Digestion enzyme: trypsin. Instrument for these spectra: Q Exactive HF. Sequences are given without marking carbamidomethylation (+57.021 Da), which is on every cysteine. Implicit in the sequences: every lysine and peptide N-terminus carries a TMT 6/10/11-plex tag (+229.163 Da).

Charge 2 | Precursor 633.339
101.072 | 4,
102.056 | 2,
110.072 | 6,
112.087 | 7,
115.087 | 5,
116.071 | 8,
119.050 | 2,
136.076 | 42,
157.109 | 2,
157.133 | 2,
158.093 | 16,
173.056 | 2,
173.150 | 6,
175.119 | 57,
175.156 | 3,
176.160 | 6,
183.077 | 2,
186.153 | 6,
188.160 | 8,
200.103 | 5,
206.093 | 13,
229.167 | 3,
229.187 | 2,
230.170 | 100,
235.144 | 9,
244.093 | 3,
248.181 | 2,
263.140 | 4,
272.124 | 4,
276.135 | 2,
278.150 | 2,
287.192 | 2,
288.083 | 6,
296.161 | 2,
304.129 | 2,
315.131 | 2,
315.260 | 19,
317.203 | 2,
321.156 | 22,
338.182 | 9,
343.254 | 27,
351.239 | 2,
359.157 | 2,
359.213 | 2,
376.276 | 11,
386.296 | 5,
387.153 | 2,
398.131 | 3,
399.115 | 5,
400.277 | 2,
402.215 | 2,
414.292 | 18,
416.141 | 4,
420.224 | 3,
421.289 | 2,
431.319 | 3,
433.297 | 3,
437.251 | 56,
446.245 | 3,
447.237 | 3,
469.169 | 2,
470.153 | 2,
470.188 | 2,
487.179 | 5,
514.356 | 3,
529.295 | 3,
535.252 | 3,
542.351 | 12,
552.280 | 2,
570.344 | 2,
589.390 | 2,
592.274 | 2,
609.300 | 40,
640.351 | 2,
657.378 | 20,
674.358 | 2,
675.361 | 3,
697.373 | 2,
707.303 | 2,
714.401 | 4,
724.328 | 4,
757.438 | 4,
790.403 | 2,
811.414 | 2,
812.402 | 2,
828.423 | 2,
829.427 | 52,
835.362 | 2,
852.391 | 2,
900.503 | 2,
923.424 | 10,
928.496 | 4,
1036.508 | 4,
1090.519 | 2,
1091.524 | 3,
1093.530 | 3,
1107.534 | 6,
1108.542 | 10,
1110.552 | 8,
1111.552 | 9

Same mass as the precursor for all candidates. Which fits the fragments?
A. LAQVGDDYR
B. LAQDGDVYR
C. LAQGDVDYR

Which one? B, LAQDGDVYR.

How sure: very high, 99%
Interpreted peaks: y1 at 175.12, y2 at 338.18, y3 at 437.25, y4 at 552.28, y5 at 609.30, y6 at 724.33, y7 at 852.39, y8 at 923.42, b1 at 343.25, b2 at 414.29, b3 at 542.35, b4 at 657.38, b5 at 714.40, b6 at 829.43, b7 at 928.50, y1-18 at 157.11, y1-17 at 158.09, y2-17 at 321.16, y3-17 at 420.22, y4-17 at 535.25, y5-17 at 592.27, y6-17 at 707.30, y7-17 at 835.36, b4-17 at 640.35, b5-17 at 697.37, b6-18 at 811.41, b6-17 at 812.40, a1 at 315.26, a2 at 386.30, a3 at 514.36, a7 at 900.50, int(DG) at 173.06, int(AQ) at 200.10, int(VY-28) at 235.14, int(QD) at 244.09, int(VY) at 263.14, int(GDV) at 272.12, int(DGD) at 288.08, int(AQD) at 315.13, int(DGDV) at 387.15, int(QDGD) at 416.14, imm. Q at 101.07, imm. R-17 at 112.09, imm. Y at 136.08, intact tag at 230.17